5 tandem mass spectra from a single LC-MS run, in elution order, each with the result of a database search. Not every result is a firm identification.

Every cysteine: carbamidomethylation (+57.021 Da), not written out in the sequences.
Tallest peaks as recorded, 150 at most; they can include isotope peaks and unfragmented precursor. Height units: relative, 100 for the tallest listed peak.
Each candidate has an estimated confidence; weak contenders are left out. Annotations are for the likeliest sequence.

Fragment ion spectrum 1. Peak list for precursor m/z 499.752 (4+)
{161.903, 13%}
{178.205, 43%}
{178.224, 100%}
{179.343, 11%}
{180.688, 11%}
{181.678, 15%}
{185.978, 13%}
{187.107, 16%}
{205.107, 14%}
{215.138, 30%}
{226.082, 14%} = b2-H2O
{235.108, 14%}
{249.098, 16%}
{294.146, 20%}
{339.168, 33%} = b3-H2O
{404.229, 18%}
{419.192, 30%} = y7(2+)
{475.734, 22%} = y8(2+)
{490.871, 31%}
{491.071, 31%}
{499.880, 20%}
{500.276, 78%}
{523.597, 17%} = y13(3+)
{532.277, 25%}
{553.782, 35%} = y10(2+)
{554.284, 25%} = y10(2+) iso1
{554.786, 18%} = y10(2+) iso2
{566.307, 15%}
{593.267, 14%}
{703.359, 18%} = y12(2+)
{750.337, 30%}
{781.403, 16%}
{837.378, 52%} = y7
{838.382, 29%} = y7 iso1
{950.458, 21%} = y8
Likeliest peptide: ENLAYGK(gg)GVLSGEECKK
Confidence: good, 90%

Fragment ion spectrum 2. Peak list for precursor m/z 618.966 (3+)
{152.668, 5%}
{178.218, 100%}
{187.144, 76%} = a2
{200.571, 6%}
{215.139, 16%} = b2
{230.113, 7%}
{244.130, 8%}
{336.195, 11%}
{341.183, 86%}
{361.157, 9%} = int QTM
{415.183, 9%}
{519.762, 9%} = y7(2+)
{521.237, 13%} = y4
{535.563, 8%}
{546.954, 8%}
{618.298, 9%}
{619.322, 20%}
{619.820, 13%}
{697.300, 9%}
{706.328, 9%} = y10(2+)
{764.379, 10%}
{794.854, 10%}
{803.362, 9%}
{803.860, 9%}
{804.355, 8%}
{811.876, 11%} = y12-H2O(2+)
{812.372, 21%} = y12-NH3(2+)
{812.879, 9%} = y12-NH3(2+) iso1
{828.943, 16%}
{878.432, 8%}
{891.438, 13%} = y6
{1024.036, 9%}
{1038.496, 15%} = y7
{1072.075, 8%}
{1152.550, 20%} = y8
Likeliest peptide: TLQTMQNFQK(gg)ENMK
Confidence: good, 85%
Also possible: something else (speculative, 15%)

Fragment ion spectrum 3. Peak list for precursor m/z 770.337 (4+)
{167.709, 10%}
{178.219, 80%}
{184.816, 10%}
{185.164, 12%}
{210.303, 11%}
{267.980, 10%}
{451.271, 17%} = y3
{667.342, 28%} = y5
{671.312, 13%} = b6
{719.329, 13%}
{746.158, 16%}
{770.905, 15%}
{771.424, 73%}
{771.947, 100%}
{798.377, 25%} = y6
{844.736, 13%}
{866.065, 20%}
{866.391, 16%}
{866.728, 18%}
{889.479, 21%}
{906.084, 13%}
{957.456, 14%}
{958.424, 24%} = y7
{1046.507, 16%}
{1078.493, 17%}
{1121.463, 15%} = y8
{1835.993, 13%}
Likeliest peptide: HADYIASYGSK(gg)KDDYEYCMSEYLR
Confidence: tentative, 45%
Also possible: HADYIASYGSKK(gg)DDYEYCMSEYLR (tentative, 45%)

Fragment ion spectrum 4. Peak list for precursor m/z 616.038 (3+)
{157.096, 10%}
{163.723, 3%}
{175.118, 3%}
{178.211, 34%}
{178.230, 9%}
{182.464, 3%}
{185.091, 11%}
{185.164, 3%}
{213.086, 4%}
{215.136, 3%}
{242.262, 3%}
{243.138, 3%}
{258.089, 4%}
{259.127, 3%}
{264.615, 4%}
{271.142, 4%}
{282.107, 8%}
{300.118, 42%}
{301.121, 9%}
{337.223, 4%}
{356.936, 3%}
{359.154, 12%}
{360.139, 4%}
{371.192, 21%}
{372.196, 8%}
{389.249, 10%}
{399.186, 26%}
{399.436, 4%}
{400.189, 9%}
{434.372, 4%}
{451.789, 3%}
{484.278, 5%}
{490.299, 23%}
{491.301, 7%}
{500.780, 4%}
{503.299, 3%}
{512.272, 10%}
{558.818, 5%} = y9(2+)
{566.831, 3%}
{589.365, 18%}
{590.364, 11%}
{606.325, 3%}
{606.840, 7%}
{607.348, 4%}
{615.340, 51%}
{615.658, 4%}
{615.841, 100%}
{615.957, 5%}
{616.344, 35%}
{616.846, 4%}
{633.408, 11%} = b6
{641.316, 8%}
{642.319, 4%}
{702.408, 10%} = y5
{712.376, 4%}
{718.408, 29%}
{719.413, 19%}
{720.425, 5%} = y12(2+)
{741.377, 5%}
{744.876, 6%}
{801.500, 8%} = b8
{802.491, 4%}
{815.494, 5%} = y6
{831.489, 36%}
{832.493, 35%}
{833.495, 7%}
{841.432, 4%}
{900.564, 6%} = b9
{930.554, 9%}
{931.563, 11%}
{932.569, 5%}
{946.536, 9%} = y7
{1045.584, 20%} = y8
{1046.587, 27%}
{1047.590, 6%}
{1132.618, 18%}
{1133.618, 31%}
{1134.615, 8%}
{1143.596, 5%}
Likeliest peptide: HLGVILPAVMLALKEK(gg)
Confidence: good, 85%
Also possible: something else (speculative, 15%)

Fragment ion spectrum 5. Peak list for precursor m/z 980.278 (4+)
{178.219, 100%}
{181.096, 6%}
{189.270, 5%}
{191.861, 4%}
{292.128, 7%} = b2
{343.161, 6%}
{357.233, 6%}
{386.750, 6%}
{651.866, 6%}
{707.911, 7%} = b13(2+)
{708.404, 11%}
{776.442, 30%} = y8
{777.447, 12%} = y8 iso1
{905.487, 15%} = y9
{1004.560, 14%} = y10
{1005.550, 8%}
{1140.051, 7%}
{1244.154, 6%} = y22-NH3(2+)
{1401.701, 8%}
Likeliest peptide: YQPFKPLSIGGIIILK(gg)DTSEDIEELVEPVAAHGPK
Confidence: tentative, 45%
Also possible: YQPFK(gg)PLSIGGIIILKDTSEDIEELVEPVAAHGPK (speculative, 15%); something else (tentative, 40%)

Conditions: Sample from Homo sapiens. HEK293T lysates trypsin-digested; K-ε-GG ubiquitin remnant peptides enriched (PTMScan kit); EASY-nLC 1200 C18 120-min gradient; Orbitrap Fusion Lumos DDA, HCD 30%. Sample conditions: strain: HEK293T; material: cells; genotype: mysterin wild type overexpression; extract: K-ε-GG ubiquitin remnant peptide enrichment. Proteins were proteolysed with trypsin. MS instrument: Orbitrap Fusion Lumos | fragmentation: HCD.